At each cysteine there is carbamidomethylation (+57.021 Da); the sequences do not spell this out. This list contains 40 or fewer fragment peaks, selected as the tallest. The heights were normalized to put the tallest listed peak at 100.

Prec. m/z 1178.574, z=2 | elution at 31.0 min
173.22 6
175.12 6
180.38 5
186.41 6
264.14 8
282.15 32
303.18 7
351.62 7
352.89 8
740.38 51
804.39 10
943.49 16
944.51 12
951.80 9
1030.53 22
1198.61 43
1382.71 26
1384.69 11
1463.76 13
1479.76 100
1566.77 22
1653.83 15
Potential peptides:
- AAPTTSSSSSPPSPASPTSLNQGAR (90%)
Mods: none
Bonds covered: 9 of 24
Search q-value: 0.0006
Interpreted peaks:
ion	m/z
y1+	175.12
y3+	303.18
y9+	943.49
y10+	1030.53
y12+	1198.61
y14+	1382.71
y15+	1479.76
y15++	740.38
y16+	1566.77
y17+	1653.83
int SPP-H2O	264.14
int SPP	282.15

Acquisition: Source organism: Mus musculus. The study characterises proteins bound to LINE-1 ORF1p in testes of piRNA-deficient Maelstrom null mice, where ORF1p forms cytoplasmic aggregates in spermatocytes. Anti-ORF1p co-immunoprecipitations were compared with beads-only and IgG isotype controls in two independent experiments. The design also includes higher-stringency washes (300 mM KCl) and RNase treatment of extracts before immunoprecipitation. Proteins were proteolysed with trypsin. Recorded with HCD fragmentation (instrument: Q Exactive).